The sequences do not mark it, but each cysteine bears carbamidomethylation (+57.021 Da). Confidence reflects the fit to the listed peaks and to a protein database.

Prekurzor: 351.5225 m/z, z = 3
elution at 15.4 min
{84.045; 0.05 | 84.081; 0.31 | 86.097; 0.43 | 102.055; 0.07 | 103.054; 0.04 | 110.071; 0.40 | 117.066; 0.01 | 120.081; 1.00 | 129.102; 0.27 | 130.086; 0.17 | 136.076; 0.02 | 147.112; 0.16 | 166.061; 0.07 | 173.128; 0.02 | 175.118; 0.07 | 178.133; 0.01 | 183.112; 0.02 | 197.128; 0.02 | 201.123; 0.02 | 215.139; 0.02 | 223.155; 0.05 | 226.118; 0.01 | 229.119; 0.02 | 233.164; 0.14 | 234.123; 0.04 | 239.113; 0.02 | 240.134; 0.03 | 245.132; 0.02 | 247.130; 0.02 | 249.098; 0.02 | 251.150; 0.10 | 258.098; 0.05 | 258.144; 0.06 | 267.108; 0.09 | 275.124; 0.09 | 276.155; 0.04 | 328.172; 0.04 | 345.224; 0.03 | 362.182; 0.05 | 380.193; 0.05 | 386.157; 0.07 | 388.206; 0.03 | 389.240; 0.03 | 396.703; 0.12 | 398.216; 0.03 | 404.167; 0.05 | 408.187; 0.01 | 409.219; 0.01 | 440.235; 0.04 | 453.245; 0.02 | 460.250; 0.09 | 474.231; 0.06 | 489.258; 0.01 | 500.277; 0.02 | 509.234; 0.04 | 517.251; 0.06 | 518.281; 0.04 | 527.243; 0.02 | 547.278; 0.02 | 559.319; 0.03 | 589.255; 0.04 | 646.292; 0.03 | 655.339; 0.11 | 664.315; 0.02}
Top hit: FIHHEIEK
Match probability: 0.99
Mods: none | Elemental formula: C49H73N13O13 | Precursor error: +0.6 ppm | Precursor neutral mass: 1051.546 Da
What each peak is:
147.112: y1
276.155: y2
389.240: y3
518.281: y4
655.339: y5
328.172: y5 2+
396.703: y6 2+
453.245: y7 2+
398.216: b3
664.315: b5
129.102: y1-H2O
130.086: y1-NH3
258.144: y2-H2O
233.164: a2
223.155: internal IH-CO
239.113: internal HE-CO
247.130: internal HH-CO
249.098: internal HE-H2O
251.150: internal IH
267.108: internal HE
275.124: internal HH
362.182: internal HEI-H2O
380.193: internal HEI
386.157: internal HHE-H2O
388.206: internal IHH
404.167: internal HHE
509.234: internal HEIE
517.251: internal IHHE
84.045: Imm-E-H2O
84.081: Imm-K-NH3
86.097: Imm-L/I
102.055: Imm-E
110.071: Imm-H
120.081: Imm-F

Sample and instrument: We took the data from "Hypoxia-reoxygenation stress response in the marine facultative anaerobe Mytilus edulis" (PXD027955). Organism: Mytilus edulis. Sample details: material: digestive gland mitochondria; extract: phosphoprotein enrichment; treatment: hypoxia-reoxygenation (10 min anoxia, 15 min reoxygenation). The digestion used trypsin. Spectra were acquired on Q Exactive.